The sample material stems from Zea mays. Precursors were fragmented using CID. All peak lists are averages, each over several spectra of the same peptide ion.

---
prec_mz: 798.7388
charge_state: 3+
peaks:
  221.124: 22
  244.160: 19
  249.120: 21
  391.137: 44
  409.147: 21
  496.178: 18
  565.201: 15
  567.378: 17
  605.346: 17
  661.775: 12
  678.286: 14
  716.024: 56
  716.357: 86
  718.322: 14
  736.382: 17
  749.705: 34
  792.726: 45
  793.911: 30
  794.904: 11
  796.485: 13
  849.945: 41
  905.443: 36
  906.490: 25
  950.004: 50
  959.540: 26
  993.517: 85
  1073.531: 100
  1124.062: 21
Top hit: FTC[Carbamidomethyl]SSLLNMMHLYTQPLLPK
Confidence in the match: firm
Formula: C108H172N26O29S3
Explained intensity: 92%
Backbone bonds with an ion: 13 of 19
Order taken from the database: L7-N8, T14-Q15, P16-L18, P19-K20
Assignments:
* 221.12 = a_2
* 244.16 = y_2
* 249.12 = b_2
* 391.14 = b_3-H2O
* 409.15 = b_3
* 496.18 = b_4
* 565.20 = b_5-H2O
* 567.38 = y_5
* 605.35 = y_10(2+)
* 661.78 = b_11(2+)
* 678.29 = b_6-H2O
* 716.02 = y_18(3+)
* 716.36 = y_18(3+) M+1
* 718.32 = b_12(2+)
* 736.38 = y_12(2+)
* 749.71 = y_19(3+)
* 792.73 = parent-H2O(3+)
* 796.49 = y_7
* 849.95 = y_14(2+)
* 906.49 = y_15(2+)
* 950.00 = y_16(2+)
* 959.54 = y_8
* 993.52 = y_17(2+)
* 1073.53 = y_18(2+)
* 1124.06 = y_19(2+)